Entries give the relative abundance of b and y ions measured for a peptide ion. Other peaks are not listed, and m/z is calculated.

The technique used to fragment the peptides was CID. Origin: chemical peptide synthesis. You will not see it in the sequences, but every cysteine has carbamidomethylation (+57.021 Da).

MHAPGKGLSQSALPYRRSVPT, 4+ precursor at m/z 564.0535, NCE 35
- [208.109, 8] "b6^3"
- [217.118, 34] "y2"
- [219.102, 6] "b4^2"
- [227.116, 4] "b7^3"
- [239.145, 1] "y6^3"
- [269.107, 999] "b2"
- [280.164, 1] "y5^2"
- [293.500, 7] "y7^3"
- [293.822, 10] "b9^3"
- [311.660, 19] "b6^2"
- [316.187, 3] "y3"
- [325.851, 3] "y8^3"
- [340.144, 467] "b3"
- [340.171, 467] "b7^2"
- [358.214, 3] "y6^2"
- [363.545, 2] "y9^3"
- [365.519, 12] "b11^3"
- [387.224, 6] "y10^3"
- [389.198, 2] "b12^3"
- [396.713, 57] "b8^2"
- [403.219, 3] "y4"
- [437.197, 3] "b4"
- [439.746, 1] "y7^2"
- [440.229, 15] "b9^2"
- [459.243, 14] "b14^3"
- [488.272, 65] "y8^2"
- [494.218, 33] "b5"
- [504.258, 28] "b10^2"
- [513.598, 16] "b15^3"
- [525.626, 23] "y14^3"
- [544.634, 50] "y15^3"
- [544.814, 50] "y9^2"
- [547.774, 113] "b11^2"
- [559.320, 3] "y5"
- [580.333, 87] "y10^2"
- [583.293, 18] "b12^2"
- [587.332, 115] "y16^3"
- [606.339, 243] "y17^3"
- [617.665, 27] "b17^3"
- [622.313, 51] "b6"
- [623.849, 183] "y11^2"
- [646.676, 10] "b18^3"
- [679.334, 84] "b7"
- [679.699, 84] "b19^3"
- [687.878, 293] "y12^2"
- [688.361, 293] "b14^2"
- [708.055, 799] "y20^3"
- [712.049, 29] "b20^3"
- [715.421, 14] "y6"
- [731.394, 706] "y13^2"
- [787.936, 126] "y14^2"
- [792.419, 24] "b8"
- [816.447, 763] "y15^2"
- [878.484, 6] "y7"
- [879.451, 12] "b9"
- [880.494, 73] "y16^2"
- [909.005, 225] "y17^2"
- [957.531, 321] "y18^2"
- [969.510, 1] "b18^2"
- [993.050, 11] "y19^2"
- [1007.509, 2] "b10"
- [1246.690, 1] "y11"
- [1278.662, 1] "b13"

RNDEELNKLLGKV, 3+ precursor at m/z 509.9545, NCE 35
- [152.105, 2] "y3^2"
- [246.181, 47] "y2"
- [258.114, 3] "b4^2"
- [265.189, 11] "y5^2"
- [271.151, 22] "b2"
- [303.203, 122] "y3"
- [322.635, 13] "b5^2"
- [329.237, 32] "y6^2"
- [379.177, 9] "b6^2"
- [386.178, 322] "b3"
- [386.258, 322] "y7^2"
- [416.287, 183] "y4"
- [436.199, 8] "b7^2"
- [442.800, 137] "y8^2"
- [500.246, 54] "b8^2"
- [515.221, 132] "b4"
- [529.371, 251] "y5"
- [556.788, 185] "b9^2"
- [571.843, 104] "y10^2"
- [613.330, 336] "b10^2"
- [629.356, 20] "y11^2"
- [641.841, 181] "b11^2"
- [644.263, 665] "b5"
- [657.466, 106] "y6"
- [686.378, 13] "y12^2"
- [705.889, 999] "b12^2"
- [757.348, 313] "b6"
- [771.509, 121] "y7"
- [871.390, 211] "b7"
- [884.593, 20] "y8"
- [999.485, 74] "b8"
- [1013.635, 2] "y9"
- [1112.569, 9] "b9"
- [1142.678, 2] "y10"
- [1225.654, 4] "b10"
- [1282.675, 2] "b11"

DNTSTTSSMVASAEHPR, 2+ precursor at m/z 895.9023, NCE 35
- [272.172, 119] "y2"
- [331.125, 26] "b3"
- [409.231, 225] "y3"
- [418.157, 13] "b4"
- [433.728, 5] "y8^2"
- [519.205, 13] "b5"
- [538.273, 198] "y4"
- [586.280, 23] "y11^2"
- [609.310, 225] "y5"
- [620.252, 38] "b6"
- [687.328, 124] "y13^2"
- [696.342, 584] "y6"
- [707.284, 46] "b7"
- [730.844, 133] "y14^2"
- [760.320, 4] "b15^2"
- [767.379, 999] "y7"
- [781.367, 157] "y15^2"
- [794.316, 10] "b8"
- [808.846, 5] "b16^2"
- [838.389, 423] "y16^2"
- [866.448, 566] "y8"
- [925.357, 58] "b9"
- [997.488, 358] "y9"
- [1024.425, 74] "b10"
- [1084.520, 400] "y10"
- [1095.462, 47] "b11"
- [1171.552, 482] "y11"
- [1182.494, 53] "b12"
- [1253.531, 27] "b13"
- [1272.600, 377] "y12"
- [1373.648, 154] "y13"
- [1382.574, 72] "b14"
- [1460.680, 46] "y14"
- [1519.633, 488] "b15"
- [1616.686, 27] "b16"

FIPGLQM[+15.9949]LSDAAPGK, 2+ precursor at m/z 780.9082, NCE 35
- [261.160, 6] "b2"
- [301.187, 78] "y3"
- [358.213, 1] "b3"
- [372.224, 13] "y4"
- [415.234, 3] "b4"
- [443.261, 13] "y5"
- [517.253, 1] "y10^2"
- [528.318, 10] "b5"
- [558.288, 9] "y6"
- [573.795, 1] "y11^2"
- [645.320, 9] "y7"
- [650.832, 999] "y13^2"
- [656.377, 9] "b6"
- [707.374, 3] "y14^2"
- [758.404, 7] "y8"
- [803.412, 4] "b7"
- [905.440, 11] "y9"
- [916.496, 8] "b8"
- [1003.528, 7] "b9"
- [1033.498, 22] "y10"
- [1118.555, 8] "b10"
- [1146.582, 4] "y11"
- [1189.592, 17] "b11"
- [1203.604, 6] "y12"
- [1260.629, 135] "b12"
- [1300.657, 49] "y13"
- [1357.682, 1] "b13"
- [1413.741, 1] "y14"
- [1414.703, 1] "b14"

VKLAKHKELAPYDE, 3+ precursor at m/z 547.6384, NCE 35
- [171.131, 1] "b3^2"
- [206.650, 1] "b4^2"
- [228.171, 77] "b2"
- [263.087, 199] "y2"
- [270.697, 12] "b5^2"
- [339.227, 4] "b6^2"
- [341.255, 35] "b3"
- [403.274, 15] "b7^2"
- [412.292, 26] "b4"
- [426.151, 16] "y3"
- [467.795, 4] "b8^2"
- [482.735, 6] "y8^2"
- [523.203, 175] "y4"
- [540.387, 1] "b5"
- [551.264, 31] "y9^2"
- [594.241, 50] "y5"
- [608.382, 50] "b11^2"
- [650.830, 27] "y11^2"
- [689.914, 784] "b12^2"
- [707.325, 487] "y6"
- [707.372, 487] "y12^2"
- [747.427, 999] "b13^2"
- [771.420, 37] "y13^2"
- [805.541, 4] "b7"
- [836.367, 5] "y7"
- [934.583, 2] "b8"
- [964.462, 9] "y8"
- [1047.667, 6] "b9"
- [1101.521, 12] "y9"
- [1118.704, 17] "b10"
- [1215.757, 1] "b11"
- [1229.616, 1] "y10"

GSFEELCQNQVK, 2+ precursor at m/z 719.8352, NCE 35
- [246.181, 117] "y2"
- [292.129, 8] "b3"
- [374.240, 80] "y3"
- [421.172, 91] "b4"
- [445.232, 25] "y7^2"
- [488.283, 445] "y4"
- [509.753, 8] "y8^2"
- [550.214, 117] "b5"
- [574.274, 117] "y9^2"
- [616.341, 333] "y5"
- [647.808, 173] "y10^2"
- [663.298, 452] "b6"
- [691.324, 93] "y11^2"
- [776.372, 999] "y6"
- [823.329, 207] "b7"
- [889.456, 459] "y7"
- [951.388, 257] "b8"
- [1018.499, 308] "y8"
- [1065.431, 130] "b9"
- [1147.541, 100] "y9"
- [1193.489, 221] "b10"
- [1292.558, 517] "b11"
- [1294.610, 27] "y10"

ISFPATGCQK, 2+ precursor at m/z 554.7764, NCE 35
- [201.123, 40] "b2"
- [275.171, 9] "y2"
- [297.139, 1] "y5^2"
- [332.658, 3] "y6^2"
- [348.192, 31] "b3"
- [381.184, 242] "y7^2"
- [435.202, 12] "y3"
- [445.245, 36] "b4"
- [454.718, 999] "y8^2"
- [492.223, 78] "y4"
- [498.234, 38] "y9^2"
- [516.282, 17] "b5"
- [593.271, 67] "y5"
- [617.329, 17] "b6"
- [664.308, 65] "y6"
- [674.351, 3] "b7"
- [761.361, 995] "y7"
- [834.381, 4] "b8"
- [908.429, 130] "y8"
- [962.440, 16] "b9"
- [995.461, 44] "y9"

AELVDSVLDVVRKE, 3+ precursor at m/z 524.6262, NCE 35
- [201.087, 458] "b2"
- [216.632, 1] "y3^2"
- [266.166, 3] "y4^2"
- [276.155, 7] "y2"
- [314.171, 193] "b3"
- [315.700, 17] "y5^2"
- [373.214, 5] "y6^2"
- [413.239, 75] "b4"
- [429.756, 44] "y7^2"
- [432.257, 10] "y3"
- [479.290, 20] "y8^2"
- [528.266, 1] "b5"
- [531.325, 10] "y4"
- [580.320, 942] "y10^2"
- [615.298, 3] "b6"
- [629.854, 999] "y11^2"
- [630.393, 938] "y5"
- [648.862, 1] "b12^2"
- [712.909, 7] "b13^2"
- [714.367, 3] "b7"
- [745.420, 13] "y6"
- [750.917, 198] "y13^2"
- [827.451, 3] "b8"
- [858.504, 12] "y7"
- [942.478, 3] "b9"
- [957.573, 1] "y8"
- [1041.546, 1] "b10"
- [1044.605, 1] "y9"
- [1140.615, 1] "b11"
- [1296.716, 1] "b12"

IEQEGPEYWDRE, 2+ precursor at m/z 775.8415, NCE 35
- [243.134, 62] "b2"
- [304.162, 152] "y2"
- [371.193, 132] "b3"
- [419.188, 281] "y3"
- [449.190, 3] "y6^2"
- [497.717, 49] "y7^2"
- [500.235, 246] "b4"
- [526.228, 57] "y8^2"
- [557.257, 154] "b5"
- [605.268, 628] "y4"
- [654.309, 21] "b6"
- [654.778, 889] "y10^2"
- [702.315, 256] "b11^2"
- [719.299, 120] "y11^2"
- [768.331, 244] "y5"
- [783.352, 27] "b7"
- [897.374, 26] "y6"
- [946.415, 187] "b8"
- [994.427, 627] "y7"
- [1051.448, 999] "y8"
- [1132.495, 136] "b9"
- [1180.491, 359] "y9"
- [1247.521, 83] "b10"
- [1308.549, 163] "y10"
- [1403.623, 11] "b11"
- [1437.592, 6] "y11"

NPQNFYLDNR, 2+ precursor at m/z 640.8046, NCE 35
- [212.103, 77] "b2"
- [289.162, 999] "y2"
- [340.162, 245] "b3"
- [404.189, 660] "y3"
- [414.206, 87] "y6^2"
- [454.204, 278] "b4"
- [471.227, 20] "y7^2"
- [517.273, 806] "y4"
- [535.257, 690] "y8^2"
- [601.273, 335] "b5"
- [680.336, 993] "y5"
- [764.336, 294] "b6"
- [827.405, 671] "y6"
- [877.420, 166] "b7"
- [941.448, 884] "y7"
- [992.447, 595] "b8"
- [1069.506, 162] "y8"
- [1106.490, 47] "b9"
- [1166.559, 8] "y9"

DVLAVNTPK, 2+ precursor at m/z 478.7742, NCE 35
- [147.113, 11] "y1"
- [215.103, 439] "b2"
- [230.132, 4] "y4^2"
- [244.166, 41] "y2"
- [315.184, 3] "y6^2"
- [328.187, 337] "b3"
- [345.213, 55] "y3"
- [371.727, 338] "y7^2"
- [399.224, 373] "b4"
- [421.261, 27] "y8^2"
- [459.256, 244] "y4"
- [498.292, 126] "b5"
- [558.325, 565] "y5"
- [612.335, 44] "b6"
- [629.362, 723] "y6"
- [713.383, 45] "b7"
- [742.446, 999] "y7"
- [810.436, 19] "b8"
- [841.514, 1] "y8"

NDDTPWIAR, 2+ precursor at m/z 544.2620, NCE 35
- [175.119, 24] "y1"
- [230.077, 171] "b2"
- [246.156, 129] "y2"
- [273.163, 1] "y4^2"
- [321.690, 30] "y5^2"
- [345.104, 82] "b3"
- [359.240, 57] "y3"
- [372.214, 13] "y6^2"
- [446.152, 579] "b4"
- [487.241, 15] "y8^2"
- [642.372, 999] "y5"
- [729.284, 21] "b6"
- [743.420, 225] "y6"
- [842.368, 81] "b7"
- [858.447, 411] "y7"
- [913.405, 27] "b8"
- [973.474, 18] "y8"